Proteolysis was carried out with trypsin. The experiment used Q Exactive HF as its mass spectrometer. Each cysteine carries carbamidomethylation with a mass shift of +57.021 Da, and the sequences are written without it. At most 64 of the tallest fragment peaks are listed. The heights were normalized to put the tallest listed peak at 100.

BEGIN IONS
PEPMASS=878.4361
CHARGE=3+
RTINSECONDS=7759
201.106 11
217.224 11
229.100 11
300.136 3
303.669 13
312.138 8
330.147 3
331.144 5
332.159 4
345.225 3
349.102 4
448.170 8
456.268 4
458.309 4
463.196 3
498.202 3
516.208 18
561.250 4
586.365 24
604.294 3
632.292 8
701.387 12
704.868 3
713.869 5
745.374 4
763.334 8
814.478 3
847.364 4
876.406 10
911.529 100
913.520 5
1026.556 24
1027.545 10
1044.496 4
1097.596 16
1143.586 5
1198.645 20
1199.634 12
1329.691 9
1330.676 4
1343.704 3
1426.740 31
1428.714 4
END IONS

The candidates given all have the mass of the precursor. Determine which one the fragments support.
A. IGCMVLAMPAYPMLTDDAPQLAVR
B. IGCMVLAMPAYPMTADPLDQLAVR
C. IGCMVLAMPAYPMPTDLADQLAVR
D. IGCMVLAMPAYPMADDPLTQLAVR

Best fit: B

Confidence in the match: almost certain
Identified fragments:
- y(8), 911.529
- y(13), 1426.740
- y(9), 1026.556
- y(5), 586.365
- y(11), 1198.645
- internal PMTAD, 516.208
- y(10), 1097.596
- y(6), 701.387
- internal MP-CO, 201.106
- internal MP, 229.100
- b(8), 876.406
- y(12), 1329.691
- internal PMT-H2O, 312.138
- internal GCMV, 448.170
- y(21)-NH3²⁺, 1143.586
- b(3), 331.144
- y(13)²⁺, 713.869
- b(7), 745.374
- b(5), 561.250
- y(8)²⁺, 456.268
- internal PAY, 332.159
- y(4), 458.309
- b(10), 1044.496
- internal GCM, 349.102
- y(7), 814.478
- internal AMP, 300.136
- internal PMT, 330.147
- y(13)-H2O²⁺, 704.868
- y(3), 345.225